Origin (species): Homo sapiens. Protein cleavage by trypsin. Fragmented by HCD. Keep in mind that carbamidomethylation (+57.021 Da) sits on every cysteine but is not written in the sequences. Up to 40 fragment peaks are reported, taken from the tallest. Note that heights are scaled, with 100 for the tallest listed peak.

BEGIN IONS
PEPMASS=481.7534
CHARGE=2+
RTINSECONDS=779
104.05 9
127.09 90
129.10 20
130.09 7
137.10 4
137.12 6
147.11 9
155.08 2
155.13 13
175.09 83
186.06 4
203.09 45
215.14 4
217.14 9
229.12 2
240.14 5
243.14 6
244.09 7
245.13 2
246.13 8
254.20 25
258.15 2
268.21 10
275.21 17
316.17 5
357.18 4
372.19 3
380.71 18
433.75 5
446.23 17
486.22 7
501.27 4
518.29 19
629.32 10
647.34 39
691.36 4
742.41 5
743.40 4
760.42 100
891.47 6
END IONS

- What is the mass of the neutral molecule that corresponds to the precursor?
  961.492 Da [(m/z − 1.00728) × 2].

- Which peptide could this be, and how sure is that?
  AMLENEKK (very strong)

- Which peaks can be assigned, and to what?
  Imm-M at 104.05, y(1)-H2O at 129.10, y(1)-NH3 at 130.09, y(1) at 147.11, a(2) at 175.09, b(2) at 203.09, internal LE-CO at 215.14, internal ML-CO at 217.14, internal EK-H2O at 240.14, internal LE at 243.14, internal EN at 244.09, internal ML at 245.13, internal EK at 258.15, y(2) at 275.21, b(3) at 316.17, internal LEN at 357.18, internal NEK at 372.19, y(6)++ at 380.71, y(7)++ at 446.23, internal LENE at 486.22, y(4)-NH3 at 501.27, y(4) at 518.29, y(5)-H2O at 629.32, y(5) at 647.34, y(6)-H2O at 742.41, y(6) at 760.42, y(7) at 891.47